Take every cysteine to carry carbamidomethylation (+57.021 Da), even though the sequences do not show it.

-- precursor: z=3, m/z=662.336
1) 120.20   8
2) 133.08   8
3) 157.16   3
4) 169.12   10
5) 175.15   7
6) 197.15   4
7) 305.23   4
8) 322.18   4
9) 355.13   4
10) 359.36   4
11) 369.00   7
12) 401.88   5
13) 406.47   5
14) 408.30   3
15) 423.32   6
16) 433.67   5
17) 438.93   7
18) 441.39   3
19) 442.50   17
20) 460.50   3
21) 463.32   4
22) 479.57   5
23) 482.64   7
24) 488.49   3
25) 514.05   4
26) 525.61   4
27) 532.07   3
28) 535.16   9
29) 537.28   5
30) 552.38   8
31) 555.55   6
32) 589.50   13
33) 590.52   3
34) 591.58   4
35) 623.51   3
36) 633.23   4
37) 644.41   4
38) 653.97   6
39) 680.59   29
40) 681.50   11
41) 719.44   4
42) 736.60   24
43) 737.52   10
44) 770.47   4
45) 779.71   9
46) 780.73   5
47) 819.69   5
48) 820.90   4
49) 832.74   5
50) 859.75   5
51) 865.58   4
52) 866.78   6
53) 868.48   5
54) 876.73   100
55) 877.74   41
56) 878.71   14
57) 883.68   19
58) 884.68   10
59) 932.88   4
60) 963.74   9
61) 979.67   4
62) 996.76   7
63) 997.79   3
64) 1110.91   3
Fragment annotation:
mz,ion
623.51,y5
680.59,y6
779.71,y7
876.73,y8
438.93,y8++
460.50,b4
589.50,b5
736.60,b6
883.68,b7
996.76,b8
555.55,b9++
832.74,b15++
406.47,y3-NH3
865.58,b7-H2O
442.50,b4-H2O or b7++
120.20,imm(F)
590.52,b5 M+1
681.50,y6 M+1
737.52,b6 M+1
780.73,y7 M+1
877.74,y8 M+1
884.68,b7 M+1
997.79,b8 M+1
Candidates, best first:
#1 LAM(+15.99)QEFM(+15.99)ILPVGAETFR, almost certain
Modifications: oxidation on M3 and oxidation on M7
Backbone bonds with an ion: 10 of 16
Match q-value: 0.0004
Protein match: phosphopyruvate hydratase (ENO1, A0A0B8RSY9)
Position in protein: 163-179
Protein's organism: Sus scrofa
Observed mass: 1983.986 Da
Stretches of unproven order: L1-Q4, A13-T15, F16-R17

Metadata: Species sampled: Sus scrofa domesticus. Sample conditions: strain: Yorkshire; material: seminal plasma extracellular vesicles; extract: ultracentrifugation-isolated vesicles, urea lysis, FASP trypsin digest. Peptides were produced with trypsin as the protease. Run on Orbitrap Fusion, fragmented with HCD. Fragments were measured at unit resolution, so match them within 0.5 m/z.